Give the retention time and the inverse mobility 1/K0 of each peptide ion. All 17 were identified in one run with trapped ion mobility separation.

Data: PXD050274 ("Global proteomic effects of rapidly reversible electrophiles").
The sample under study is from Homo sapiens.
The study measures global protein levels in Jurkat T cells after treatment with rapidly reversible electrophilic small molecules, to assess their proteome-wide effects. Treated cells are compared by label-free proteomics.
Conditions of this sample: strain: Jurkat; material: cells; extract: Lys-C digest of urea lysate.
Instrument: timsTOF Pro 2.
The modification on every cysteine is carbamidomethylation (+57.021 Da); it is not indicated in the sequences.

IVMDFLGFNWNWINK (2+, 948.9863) RT 55.1 min; 1/K0 = 1.112
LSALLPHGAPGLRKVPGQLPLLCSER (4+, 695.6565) RT 42.2 min; 1/K0 = 0.982
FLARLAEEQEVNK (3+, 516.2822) RT 25.4 min; 1/K0 = 0.808
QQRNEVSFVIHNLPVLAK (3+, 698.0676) RT 37.2 min; 1/K0 = 0.996
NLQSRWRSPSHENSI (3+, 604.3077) RT 21.6 min; 1/K0 = 0.831
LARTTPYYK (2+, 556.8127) RT 18.3 min; 1/K0 = 0.896
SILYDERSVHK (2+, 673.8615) RT 19.7 min; 1/K0 = 0.969
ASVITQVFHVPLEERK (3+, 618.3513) RT 34.7 min; 1/K0 = 0.892
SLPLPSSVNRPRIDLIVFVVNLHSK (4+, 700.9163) RT 43.6 min; 1/K0 = 0.961
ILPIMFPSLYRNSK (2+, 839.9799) RT 41.3 min; 1/K0 = 1.122
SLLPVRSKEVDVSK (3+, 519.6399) RT 23.3 min; 1/K0 = 0.824
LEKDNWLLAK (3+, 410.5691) RT 28.9 min; 1/K0 = 0.752
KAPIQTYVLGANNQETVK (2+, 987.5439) RT 27.5 min; 1/K0 = 1.155
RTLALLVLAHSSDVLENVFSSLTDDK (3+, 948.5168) RT 54.2 min; 1/K0 = 1.042
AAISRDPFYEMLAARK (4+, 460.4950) RT 33.7 min; 1/K0 = 0.739
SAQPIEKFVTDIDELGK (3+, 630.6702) RT 41.1 min; 1/K0 = 0.860
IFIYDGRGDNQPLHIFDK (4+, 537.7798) RT 36.5 min; 1/K0 = 0.839